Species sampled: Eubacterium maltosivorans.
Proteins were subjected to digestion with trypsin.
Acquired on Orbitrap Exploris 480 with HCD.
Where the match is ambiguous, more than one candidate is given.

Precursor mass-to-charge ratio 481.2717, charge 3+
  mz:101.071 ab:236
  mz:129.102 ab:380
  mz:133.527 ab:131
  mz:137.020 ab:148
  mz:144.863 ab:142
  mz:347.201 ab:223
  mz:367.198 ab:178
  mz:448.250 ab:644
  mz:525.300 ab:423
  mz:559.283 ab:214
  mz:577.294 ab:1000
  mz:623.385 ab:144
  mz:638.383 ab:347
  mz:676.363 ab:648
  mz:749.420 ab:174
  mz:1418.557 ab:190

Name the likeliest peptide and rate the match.
KLPEGLQVETTAR - 99%

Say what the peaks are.
y5 at 577.29, y6 at 676.36, y4 at 448.25, b5 at 525.30, b6 at 638.38, Q immonium at 101.07, y3 at 347.20, y5-H2O at 559.28, b7-NH3 at 749.42

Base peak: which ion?
The ion at m/z 577.294 is y5, corresponding to the last 5 residues (ETTAR), charge 1+.

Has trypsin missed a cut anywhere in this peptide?
It contains 1, located after K1.

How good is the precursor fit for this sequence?
The error is -0.3 ppm relative to the theoretical m/z of 481.2718.

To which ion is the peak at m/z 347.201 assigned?
The peak at m/z 347.201 is y3: the last 3 residues (TAR), charge 1+.